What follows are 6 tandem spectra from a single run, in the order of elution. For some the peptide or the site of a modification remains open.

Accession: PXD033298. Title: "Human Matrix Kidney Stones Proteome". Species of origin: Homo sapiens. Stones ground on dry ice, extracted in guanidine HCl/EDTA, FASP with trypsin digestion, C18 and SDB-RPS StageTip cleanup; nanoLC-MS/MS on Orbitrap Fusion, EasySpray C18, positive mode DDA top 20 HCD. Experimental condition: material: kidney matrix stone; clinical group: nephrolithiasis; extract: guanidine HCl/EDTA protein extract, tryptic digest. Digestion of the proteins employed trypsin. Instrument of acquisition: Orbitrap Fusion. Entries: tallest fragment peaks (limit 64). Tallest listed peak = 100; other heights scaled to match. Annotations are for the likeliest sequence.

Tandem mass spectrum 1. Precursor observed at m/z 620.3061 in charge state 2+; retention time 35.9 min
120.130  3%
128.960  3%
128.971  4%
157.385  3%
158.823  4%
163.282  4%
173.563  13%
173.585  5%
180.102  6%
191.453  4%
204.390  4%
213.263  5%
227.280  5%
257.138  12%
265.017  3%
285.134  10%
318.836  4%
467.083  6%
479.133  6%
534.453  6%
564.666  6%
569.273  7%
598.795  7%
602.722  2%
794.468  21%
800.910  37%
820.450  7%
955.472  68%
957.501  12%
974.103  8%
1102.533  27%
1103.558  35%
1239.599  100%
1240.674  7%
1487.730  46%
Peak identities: a2 at 257.138, b2 at 285.134, y8 at 794.468, y9 at 955.472, y10 at 1102.533, parent at 1239.599
Peptide: HFC[+58.0055]GGALIHAR
Estimated confidence: strong, 90%

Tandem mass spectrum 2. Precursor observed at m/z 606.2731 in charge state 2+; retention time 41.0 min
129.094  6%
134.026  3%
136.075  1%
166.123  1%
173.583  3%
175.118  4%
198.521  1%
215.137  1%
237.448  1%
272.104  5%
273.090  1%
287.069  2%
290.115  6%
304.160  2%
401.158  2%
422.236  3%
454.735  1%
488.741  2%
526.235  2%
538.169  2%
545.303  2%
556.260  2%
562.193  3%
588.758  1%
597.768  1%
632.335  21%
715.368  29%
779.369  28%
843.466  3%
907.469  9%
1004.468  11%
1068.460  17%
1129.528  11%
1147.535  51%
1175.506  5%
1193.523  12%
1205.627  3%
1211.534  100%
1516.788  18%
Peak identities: y1 at 175.118, b2-H2O at 287.069, y2 at 304.160, y8-NH3 2+ at 526.235, y4 at 545.303, b4-H2O at 562.193, y5 at 632.335, y6-CH4SO at 715.368, y6 at 779.369, y7-CH4SO at 843.466, y7 at 907.469, parent at 1211.534
Peptide: [+42.0106]-TC[+58.0055]KM[+15.9949]SQLER
Estimated confidence: strong, 90%

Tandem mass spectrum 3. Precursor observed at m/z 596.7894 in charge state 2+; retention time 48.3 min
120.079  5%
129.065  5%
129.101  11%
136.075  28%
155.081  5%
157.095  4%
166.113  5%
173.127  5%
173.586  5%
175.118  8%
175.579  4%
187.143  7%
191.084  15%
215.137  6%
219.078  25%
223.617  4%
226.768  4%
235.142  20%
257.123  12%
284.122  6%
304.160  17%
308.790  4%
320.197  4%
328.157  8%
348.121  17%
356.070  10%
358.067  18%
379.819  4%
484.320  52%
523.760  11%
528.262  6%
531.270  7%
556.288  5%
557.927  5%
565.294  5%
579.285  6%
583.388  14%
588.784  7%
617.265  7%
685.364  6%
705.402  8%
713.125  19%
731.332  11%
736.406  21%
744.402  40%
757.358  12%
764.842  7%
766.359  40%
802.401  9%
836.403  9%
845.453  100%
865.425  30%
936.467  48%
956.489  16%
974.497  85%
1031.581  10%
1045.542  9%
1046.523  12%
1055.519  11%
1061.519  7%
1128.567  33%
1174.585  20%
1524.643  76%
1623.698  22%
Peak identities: b2-CH4SO at 155.081, y1 at 175.118, a2 at 191.084, b2 at 219.078, b3-CH4SO at 284.122, b3 at 348.121, y4 at 484.320, y5 at 583.388, y6 at 744.402, y7 at 845.453, y8-H2O at 956.489, y8 at 974.497, y9 at 1045.542
Peptide: M[+15.9949]AETC[+58.0055]VPVLR
Estimated confidence: strong, 90%

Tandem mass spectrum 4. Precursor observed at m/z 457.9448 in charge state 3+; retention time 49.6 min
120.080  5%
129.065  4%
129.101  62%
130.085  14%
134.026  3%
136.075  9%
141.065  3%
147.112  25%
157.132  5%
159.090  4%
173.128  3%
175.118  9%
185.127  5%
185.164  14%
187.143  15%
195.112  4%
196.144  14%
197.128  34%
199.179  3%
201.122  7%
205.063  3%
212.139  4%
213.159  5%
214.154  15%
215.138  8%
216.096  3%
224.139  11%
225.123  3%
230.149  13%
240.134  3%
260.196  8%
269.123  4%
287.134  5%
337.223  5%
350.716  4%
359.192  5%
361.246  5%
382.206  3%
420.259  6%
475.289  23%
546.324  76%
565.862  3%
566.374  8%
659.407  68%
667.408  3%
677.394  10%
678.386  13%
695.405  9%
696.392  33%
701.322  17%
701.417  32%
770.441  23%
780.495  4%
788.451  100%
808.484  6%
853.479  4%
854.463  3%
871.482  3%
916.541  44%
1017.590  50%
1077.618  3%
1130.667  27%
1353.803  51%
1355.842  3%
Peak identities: y1-H2O at 129.101, y1-NH3 at 130.085, y1 at 147.112, LA-CO internal at 157.132, LA internal at 185.127, LT-CO internal at 187.143, LT-H2O internal at 197.128, TK-H2O internal at 212.139, a2 at 214.154, LT internal at 215.138, NT internal at 216.096, b2-H2O at 224.139, b2-NH3 at 225.123, TK internal at 230.149, y2 at 260.196, ANT-H2O internal at 269.123, ANT internal at 287.134, b3-H2O at 337.223, TKE internal at 359.192, y3 at 361.246, y4 at 475.289, y5 at 546.324, b5-H2O at 566.374, y6 at 659.407, b6-H2O at 695.405, b6-NH3 at 696.392, y7-H2O at 770.441, y7 at 788.451, b7-H2O at 808.484, y8 at 916.541, y9 at 1017.590, y10 at 1130.667
Peptide: QLLTKELANTIK
Estimated confidence: very strong, 99%
Modified residues: none | Bonds covered: 10 of 11

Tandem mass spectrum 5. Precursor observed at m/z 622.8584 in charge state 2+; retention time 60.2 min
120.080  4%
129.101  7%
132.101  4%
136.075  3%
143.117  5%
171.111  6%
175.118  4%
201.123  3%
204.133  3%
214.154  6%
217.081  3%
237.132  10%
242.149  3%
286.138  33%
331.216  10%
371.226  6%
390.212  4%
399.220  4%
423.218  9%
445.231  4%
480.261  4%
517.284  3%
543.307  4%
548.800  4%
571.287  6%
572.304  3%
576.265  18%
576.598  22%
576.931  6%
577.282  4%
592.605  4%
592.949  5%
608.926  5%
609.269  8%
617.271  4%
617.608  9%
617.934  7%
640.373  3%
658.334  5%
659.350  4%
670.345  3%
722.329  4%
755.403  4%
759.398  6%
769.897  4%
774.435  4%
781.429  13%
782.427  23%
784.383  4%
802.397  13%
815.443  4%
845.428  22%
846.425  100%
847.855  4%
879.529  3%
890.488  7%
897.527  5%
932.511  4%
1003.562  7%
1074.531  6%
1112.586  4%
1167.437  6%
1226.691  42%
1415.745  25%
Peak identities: no assignments
Peptide: none found

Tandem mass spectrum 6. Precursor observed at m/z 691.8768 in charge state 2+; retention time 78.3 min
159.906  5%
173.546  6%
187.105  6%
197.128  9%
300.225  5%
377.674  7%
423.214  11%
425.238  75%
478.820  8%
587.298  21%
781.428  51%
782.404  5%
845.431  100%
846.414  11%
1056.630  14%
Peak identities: no assignments
Peptide: no confident match